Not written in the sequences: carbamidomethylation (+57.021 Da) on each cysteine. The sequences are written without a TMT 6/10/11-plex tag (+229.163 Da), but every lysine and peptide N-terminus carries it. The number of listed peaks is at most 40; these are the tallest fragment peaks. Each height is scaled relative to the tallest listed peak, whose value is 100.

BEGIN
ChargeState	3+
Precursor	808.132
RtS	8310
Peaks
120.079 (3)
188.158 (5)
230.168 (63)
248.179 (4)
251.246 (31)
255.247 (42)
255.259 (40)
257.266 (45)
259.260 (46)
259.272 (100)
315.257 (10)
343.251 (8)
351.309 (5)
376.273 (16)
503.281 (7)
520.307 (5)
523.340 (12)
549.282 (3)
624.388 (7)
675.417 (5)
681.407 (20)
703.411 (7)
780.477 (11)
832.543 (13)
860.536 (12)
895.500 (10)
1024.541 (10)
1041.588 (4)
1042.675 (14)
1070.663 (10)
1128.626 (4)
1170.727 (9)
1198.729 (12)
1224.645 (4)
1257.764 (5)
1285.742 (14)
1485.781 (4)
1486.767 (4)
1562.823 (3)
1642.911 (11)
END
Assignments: 376.273 -> y(1) | 523.340 -> y(2) | 624.388 -> y(3) | 681.407 -> y(4) | 780.477 -> y(5) | 895.500 -> y(6) | 1024.541 -> y(7) | 343.251 -> b(1) | 503.281 -> b(2) | 860.536 -> b(3) | 1070.663 -> b(5) | 1198.729 -> b(6) | 1642.911 -> b(10) | 315.257 -> a(1) | 832.543 -> a(3) | 1042.675 -> a(5) | 1170.727 -> a(6) | 120.079 -> imm F | 230.168 -> tag ion
Putative IDs:
- LCKPLQSIEDVGTFK, probability 99%
Modified residues: only the fixed ones; Calculated mass: 2421.3910 Da; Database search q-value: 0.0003; Species: Mytilus galloprovincialis; Neutral mass: 2421.374 Da

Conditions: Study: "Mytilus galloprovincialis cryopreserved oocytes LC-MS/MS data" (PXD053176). Origin (species): Mytilus galloprovincialis. Proteolytic enzyme: trypsin. The mass spectrometer used for acquisition was LTQ Orbitrap Elite.